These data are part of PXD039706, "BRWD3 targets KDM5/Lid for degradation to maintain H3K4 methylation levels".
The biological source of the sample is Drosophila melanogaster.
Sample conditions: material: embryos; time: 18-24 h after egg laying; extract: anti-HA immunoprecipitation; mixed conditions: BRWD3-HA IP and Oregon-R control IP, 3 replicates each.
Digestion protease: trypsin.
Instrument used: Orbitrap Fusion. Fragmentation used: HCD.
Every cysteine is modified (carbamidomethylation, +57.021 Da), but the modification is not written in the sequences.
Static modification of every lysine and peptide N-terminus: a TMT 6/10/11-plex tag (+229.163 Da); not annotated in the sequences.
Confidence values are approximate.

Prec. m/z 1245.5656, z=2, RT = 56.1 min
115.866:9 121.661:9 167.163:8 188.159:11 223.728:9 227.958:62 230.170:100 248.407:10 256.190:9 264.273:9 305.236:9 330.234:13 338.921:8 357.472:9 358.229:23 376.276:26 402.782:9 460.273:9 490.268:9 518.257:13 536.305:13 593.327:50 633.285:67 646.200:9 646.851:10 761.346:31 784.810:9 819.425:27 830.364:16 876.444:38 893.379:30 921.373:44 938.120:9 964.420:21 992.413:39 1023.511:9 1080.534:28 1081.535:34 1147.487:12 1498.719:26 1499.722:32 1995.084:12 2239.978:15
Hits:
  QCDQCAPGTYGFGPEGCK	high, 99%
PTMs: only the fixed ones; Intensity explained: 71%; Bonds covered: 13 of 17; From protein: Laminin subunit beta-1 (LanB1, P11046); Residues: 818-835; Residues whose order the peaks leave open: P7-Y10, P14-E15
Peak assignments:
230.17,tag ion
633.29,b3
593.33,y3
921.37,b5
992.41,b6
876.44,y6
1081.54,y8 M+1
1499.72,y12 M+1
761.35,b4
893.38,a5
1080.53,y8
819.43,y5
376.28,y1
1498.72,y12
358.23,b1
964.42,a6
536.31,y2
518.26,b2
330.23,a1
1023.51,y7
490.27,a2